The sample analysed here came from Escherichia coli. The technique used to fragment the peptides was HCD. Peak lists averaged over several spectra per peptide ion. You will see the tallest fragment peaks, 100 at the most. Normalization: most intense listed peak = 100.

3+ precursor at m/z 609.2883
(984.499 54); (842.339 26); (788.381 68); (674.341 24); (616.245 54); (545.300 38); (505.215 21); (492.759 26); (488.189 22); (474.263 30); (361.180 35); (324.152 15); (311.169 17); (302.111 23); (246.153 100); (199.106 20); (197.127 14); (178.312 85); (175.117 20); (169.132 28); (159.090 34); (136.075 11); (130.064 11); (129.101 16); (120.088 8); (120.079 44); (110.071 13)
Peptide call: WDWQPEPVNEALN[+0.9840]AR
Confidence: very high
Runners-up: nothing close
Modifications: deamidation on N13
Monoisotopic mass: 1824.8431 Da
Explained intensity: 73%
Cleavages seen: 11 of 14
Protein match: Polyribonucleotide nucleotidyltransferase (pnp, P05055)
Location: 231-245
Stretches of unproven order: W1-D2, P5-E6, P7-V8
Fragment assignments: 246.153 [y2], 788.381 [y7], 984.499 [y9], 616.245 [b4], 545.300 [y5], 361.180 [y3], 159.090 [immonium W], 474.263 [y4], 169.132 [internal PV-CO], 842.339 [b6], 492.759 [y9++], 674.341 [y6], 302.111 [b2], 488.189 [b3], 175.117 [y1], 311.169 [internal PVN], 324.152 [internal PEP], 197.127 [internal PV]